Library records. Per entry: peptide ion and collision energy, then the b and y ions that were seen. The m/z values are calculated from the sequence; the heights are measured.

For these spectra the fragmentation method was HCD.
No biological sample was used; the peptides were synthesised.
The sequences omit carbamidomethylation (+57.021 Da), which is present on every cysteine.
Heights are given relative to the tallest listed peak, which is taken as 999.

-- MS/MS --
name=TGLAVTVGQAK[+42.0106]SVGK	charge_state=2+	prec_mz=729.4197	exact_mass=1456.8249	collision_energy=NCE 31
147.113 -> I=30 <y1> | 159.076 -> I=80 <b2> | 204.134 -> I=140 <y2> | 272.160 -> I=639 <b3> | 303.203 -> I=50 <y3> | 343.198 -> I=509 <b4>
390.235 -> I=210 <y4> | 442.266 -> I=170 <b5> | 458.267 -> I=10 <y9++> | 508.790 -> I=10 <y10++> | 543.314 -> I=60 <b6> | 560.340 -> I=160 <y5>
631.377 -> I=170 <y6> | 642.382 -> I=30 <b7> | 759.436 -> I=80 <y7> | 816.457 -> I=899 <y8> | 898.499 -> I=20 <b10> | 915.526 -> I=400 <y9>
1016.573 -> I=999 <y10> | 1115.642 -> I=340 <y11> | 1186.679 -> I=150 <y12>

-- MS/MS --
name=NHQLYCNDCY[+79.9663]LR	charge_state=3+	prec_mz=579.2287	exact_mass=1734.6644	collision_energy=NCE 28
175.119 -> I=220 <y1> | 252.109 -> I=340 <b2> | 288.203 -> I=220 <y2> | 328.661 -> I=50 <b5++> | 346.135 -> I=60 <y4++> | 380.168 -> I=440 <b3>
403.649 -> I=50 <y5++> | 460.670 -> I=40 <y6++> | 493.252 -> I=999 <b4> | 531.233 -> I=470 <y3> | 656.315 -> I=559 <b5> | 691.263 -> I=659 <y4>
806.290 -> I=380 <y5> | 920.333 -> I=310 <y6> | 1080.364 -> I=70 <y7>

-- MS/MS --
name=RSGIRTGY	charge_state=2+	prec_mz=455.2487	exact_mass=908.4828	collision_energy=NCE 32
182.081 -> I=699 <y1> | 239.103 -> I=430 <y2> | 285.677 -> I=350 <b5++> | 301.162 -> I=90 <b3> | 336.201 -> I=90 <b6++> | 340.150 -> I=130 <y3>
364.712 -> I=220 <b7++> | 414.246 -> I=320 <b4> | 496.251 -> I=70 <y4> | 609.336 -> I=90 <y5> | 666.357 -> I=460 <y6> | 753.389 -> I=999 <y7>

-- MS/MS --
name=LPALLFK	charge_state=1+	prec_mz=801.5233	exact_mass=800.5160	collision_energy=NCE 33
147.113 -> I=110 <y1> | 211.144 -> I=100 <b2> | 282.181 -> I=929 <b3> | 294.181 -> I=250 <y2> | 395.265 -> I=999 <b4> | 407.265 -> I=210 <y3>
508.349 -> I=410 <b5> | 520.349 -> I=200 <y4> | 655.418 -> I=130 <b6> | 688.439 -> I=310 <y6>

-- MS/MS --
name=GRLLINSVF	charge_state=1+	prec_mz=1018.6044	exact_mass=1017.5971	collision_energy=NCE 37
166.086 -> I=200 <y1> | 214.130 -> I=999 <b2> | 327.214 -> I=400 <b3> | 440.298 -> I=599 <b4> | 553.382 -> I=333 <b5> | 667.425 -> I=466 <b6>
754.457 -> I=533 <b7> | 853.525 -> I=400 <b8>

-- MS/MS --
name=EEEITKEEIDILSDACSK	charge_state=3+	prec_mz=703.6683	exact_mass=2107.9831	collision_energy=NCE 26
147.113 -> I=61 <y1> | 234.145 -> I=15 <y2> | 259.092 -> I=77 <b2> | 388.135 -> I=61 <b3> | 390.681 -> I=61 <y7++> | 394.175 -> I=46 <y3>
447.223 -> I=15 <y8++> | 465.213 -> I=138 <y4> | 501.219 -> I=15 <b4> | 580.240 -> I=215 <y5> | 608.783 -> I=184 <b10++> | 665.325 -> I=61 <b11++>
667.272 -> I=999 <y6> | 754.369 -> I=46 <y13++> | 780.356 -> I=645 <y7> | 804.893 -> I=154 <y14++> | 861.435 -> I=92 <y15++> | 925.956 -> I=138 <y16++>
981.946 -> I=615 <b17++> | 988.447 -> I=123 <b8> | 1008.467 -> I=184 <y9> | 1101.531 -> I=61 <b9> | 1216.558 -> I=215 <b10> | 1250.593 -> I=15 <y11>
1329.642 -> I=77 <b11>

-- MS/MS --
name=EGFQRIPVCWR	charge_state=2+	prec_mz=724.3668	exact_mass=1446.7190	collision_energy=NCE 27
175.119 -> I=180 <y1> | 361.198 -> I=50 <y2> | 493.771 -> I=30 <y7++> | 521.229 -> I=30 <y3> | 618.299 -> I=140 <b5> | 631.335 -> I=30 <y9++>
659.846 -> I=999 <y10++> | 717.350 -> I=519 <y5> | 731.383 -> I=160 <b6> | 830.434 -> I=160 <y6> | 927.505 -> I=90 <b8> | 1087.535 -> I=90 <b9>
1261.662 -> I=20 <y9> | 1273.615 -> I=80 <b10>

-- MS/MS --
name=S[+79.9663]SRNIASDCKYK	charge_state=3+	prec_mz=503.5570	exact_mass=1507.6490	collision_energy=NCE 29
147.113 -> I=90 <y1> | 263.094 -> I=10 <b4++> | 299.655 -> I=220 <y4++> | 310.176 -> I=70 <y2> | 319.637 -> I=30 <b5++> | 355.155 -> I=20 <b6++>
357.168 -> I=70 <y5++> | 398.671 -> I=10 <b7++> | 400.684 -> I=230 <y6++> | 436.203 -> I=100 <y7++> | 438.271 -> I=50 <y3> | 492.745 -> I=10 <y8++>
525.182 -> I=260 <b4> | 598.302 -> I=230 <y4> | 627.817 -> I=10 <y10++> | 638.266 -> I=300 <b5> | 671.333 -> I=20 <y11++> | 709.303 -> I=50 <b6>
713.329 -> I=240 <y5> | 800.361 -> I=999 <y6> | 871.398 -> I=230 <y7> | 911.362 -> I=20 <b8>

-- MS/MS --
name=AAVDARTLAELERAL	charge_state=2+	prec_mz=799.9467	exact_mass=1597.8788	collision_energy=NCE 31
132.102 -> I=10 <y1> | 143.081 -> I=20 <b2> | 203.139 -> I=20 <y2> | 242.150 -> I=30 <b3> | 357.177 -> I=20 <b4> | 359.240 -> I=80 <y3>
488.283 -> I=20 <y4> | 499.767 -> I=20 <b10++> | 586.343 -> I=20 <y10++> | 601.367 -> I=90 <y5> | 621.862 -> I=999 <y11++> | 679.375 -> I=40 <y12++>
685.363 -> I=20 <b7> | 698.881 -> I=170 <b13++> | 730.409 -> I=30 <y6> | 734.399 -> I=50 <b14++> | 798.447 -> I=30 <b8> | 801.446 -> I=60 <y7>
869.484 -> I=30 <b9> | 998.527 -> I=100 <b10> | 1015.578 -> I=70 <y9> | 1111.611 -> I=30 <b11> | 1240.653 -> I=60 <b12>